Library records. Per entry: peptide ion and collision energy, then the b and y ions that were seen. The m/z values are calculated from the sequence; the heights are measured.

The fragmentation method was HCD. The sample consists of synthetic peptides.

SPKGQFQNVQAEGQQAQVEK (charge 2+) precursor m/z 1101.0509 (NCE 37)
'147.113': 40 y1 | '185.092': 50 b2
'276.155': 35 y2 | '313.187': 44 b3
'370.208': 37 b4 | '375.224': 61 y3
'498.267': 51 b5 | '503.282': 46 y4
'574.320': 68 y5 | '645.336': 57 b6
'686.336': 18 b13++ | '702.378': 35 y6
'773.394': 47 b7 | '849.913': 15 b16++
'887.437': 100 b8 | '986.505': 53 b9
'1016.501': 35 y9 | '1087.538': 47 y10
'1114.564': 37 b10 | '1185.601': 18 b11
'1215.596': 25 y11 | '1314.665': 59 y12
'1371.665': 23 b13 | '1428.708': 22 y13

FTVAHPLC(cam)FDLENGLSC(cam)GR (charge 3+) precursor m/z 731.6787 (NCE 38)
'175.119': 38 y1 | '232.140': 16 y2
'249.123': 22 b2 | '348.192': 5 b3
'382.179': 2 y7++ | '392.171': 20 y3
'419.229': 8 b4 | '463.731': 3 b8++
'479.203': 89 y4 | '556.288': 42 b5
'592.287': 23 y5 | '594.779': 4 b10++
'649.309': 72 y6 | '653.341': 3 b6
'763.352': 100 y7 | '766.425': 12 b7
'892.394': 43 y8 | '926.455': 15 b8
'1005.478': 15 y9 | '1188.551': 39 b10
'1301.635': 4 b11

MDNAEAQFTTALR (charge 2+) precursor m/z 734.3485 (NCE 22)
'175.119': 21 y1 | '247.075': 17 b2
'288.203': 16 y2 | '359.240': 19 y3
'361.118': 39 b3 | '432.155': 51 b4
'460.288': 29 y4 | '518.775': 1 y9++
'554.293': 3 y10++ | '561.197': 43 b5
'561.336': 46 y5 | '611.315': 25 y11++
'632.234': 22 b6 | '668.828': 6 y12++
'708.404': 75 y6 | '760.293': 18 b7
'836.462': 70 y7 | '907.500': 100 y8
'1008.409': 5 b9 | '1036.542': 62 y9
'1107.579': 19 y10 | '1109.457': 2 b10
'1180.494': 2 b11 | '1221.622': 7 y11
'1293.578': 4 b12 | '1336.649': 5 y12

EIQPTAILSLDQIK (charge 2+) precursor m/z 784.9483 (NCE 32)
'147.113': 7 y1 | '243.134': 12 b2
'260.197': 5 y2 | '371.193': 14 b3
'388.255': 8 y3 | '503.282': 12 y4
'599.856': 13 y11++ | '616.366': 9 y5
'640.330': 2 b6 | '703.398': 37 y6
'753.414': 2 b7 | '816.483': 46 y7
'929.567': 24 y8 | '1000.604': 18 y9
'1101.651': 11 y10 | '1198.704': 100 y11
'1326.763': 2 y12